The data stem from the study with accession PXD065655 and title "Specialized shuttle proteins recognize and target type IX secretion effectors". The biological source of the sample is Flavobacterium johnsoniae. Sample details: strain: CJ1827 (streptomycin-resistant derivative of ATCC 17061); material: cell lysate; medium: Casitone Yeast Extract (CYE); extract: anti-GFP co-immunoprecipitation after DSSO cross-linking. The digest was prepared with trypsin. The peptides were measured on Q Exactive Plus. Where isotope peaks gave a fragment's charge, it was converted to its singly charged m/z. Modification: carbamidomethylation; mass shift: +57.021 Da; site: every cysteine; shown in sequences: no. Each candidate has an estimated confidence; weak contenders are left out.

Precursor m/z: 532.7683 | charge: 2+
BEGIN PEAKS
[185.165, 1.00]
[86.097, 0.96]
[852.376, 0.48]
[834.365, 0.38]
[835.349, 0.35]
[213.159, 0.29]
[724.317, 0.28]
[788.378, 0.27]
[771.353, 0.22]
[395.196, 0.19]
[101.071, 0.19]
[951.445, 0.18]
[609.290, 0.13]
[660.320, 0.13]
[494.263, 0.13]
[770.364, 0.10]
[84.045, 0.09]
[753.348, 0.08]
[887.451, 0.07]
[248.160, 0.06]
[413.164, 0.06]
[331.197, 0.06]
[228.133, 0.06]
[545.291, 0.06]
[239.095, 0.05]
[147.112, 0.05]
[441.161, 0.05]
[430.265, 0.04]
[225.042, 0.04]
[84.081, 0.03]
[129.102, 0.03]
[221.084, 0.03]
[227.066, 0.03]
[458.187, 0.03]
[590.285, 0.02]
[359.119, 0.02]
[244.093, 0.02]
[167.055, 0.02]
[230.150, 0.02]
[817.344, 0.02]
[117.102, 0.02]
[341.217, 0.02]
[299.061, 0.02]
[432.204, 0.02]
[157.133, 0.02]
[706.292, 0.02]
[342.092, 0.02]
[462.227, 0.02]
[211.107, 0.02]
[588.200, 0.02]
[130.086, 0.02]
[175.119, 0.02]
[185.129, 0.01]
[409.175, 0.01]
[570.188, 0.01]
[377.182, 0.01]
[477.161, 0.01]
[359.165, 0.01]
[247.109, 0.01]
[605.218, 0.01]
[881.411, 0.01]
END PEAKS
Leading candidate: IVQDDVM[Oxidation]TK (near certain)
Chemical formula: C44H77N11O17S
Monoisotopic mass: 1063.5220 Da
Error: +0.1 ppm
Bond coverage: 8 of 8
Measured neutral mass: 1063.522 Da
Explained peaks: imm. Q-NH3 at 84.045 | imm. K-NH3 at 84.081 | imm. L/I at 86.097 | imm. Q at 101.071 | y1-H2O at 129.102 | y1-NH3 at 130.086 | y1 at 147.112 | a2 at 185.165 | b2 at 213.159 | int VQ at 228.133 | y2-H2O at 230.150 | int QD at 244.093 | int VM[Oxidation] at 247.109 | y2 at 248.160 | y3-CH4SO at 331.197 | b3 at 341.217 | int QDD at 359.119 | y3-H2O at 377.182 | y3 at 395.196 | y4-CH4SO at 430.265 | int VQDD at 458.187 | int DDVM[Oxidation] at 477.161 | y4 at 494.263 | y5-CH4SO at 545.291 | y5 at 609.290 | y6-CH4SO at 660.320 | y6 at 724.317 | y7-CH4SO at 788.378 | y7-H2O at 834.365 | y7-NH3 at 835.349 | y7 at 852.376 | y8-CH4SO at 887.451 | y8 at 951.445